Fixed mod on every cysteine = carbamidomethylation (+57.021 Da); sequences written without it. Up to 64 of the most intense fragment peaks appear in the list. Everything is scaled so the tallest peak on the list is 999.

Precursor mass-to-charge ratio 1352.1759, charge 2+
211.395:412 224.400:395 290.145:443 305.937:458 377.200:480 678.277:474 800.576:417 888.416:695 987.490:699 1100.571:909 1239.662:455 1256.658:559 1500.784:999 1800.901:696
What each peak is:
290.145 y2
888.416 y8
987.490 y9
1100.571 y10
1256.658 y12
1500.784 y14
678.277 b7
Best candidate: AVM[+15.9949]SASDILGQNPFGVIVGNAQLDDR [fairly high]
Elemental formula: C115H187N33O40S
Monoisotopic mass: 2702.3334 Da
Error: +1.4 ppm
Matched intensity: 59%
Cleavages seen: 7 of 25
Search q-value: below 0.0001
Source protein: Hypothetical lipoprotein (Fjoh_4803, A5FAG0)
Position in protein: 292-317
Organism: Flavobacterium johnsoniae

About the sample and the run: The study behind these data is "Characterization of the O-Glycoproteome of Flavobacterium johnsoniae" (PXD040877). Species: Flavobacterium johnsoniae UW101. The peptides come from proteins digested with trypsin. Mass spectrometer: Orbitrap Fusion Lumos.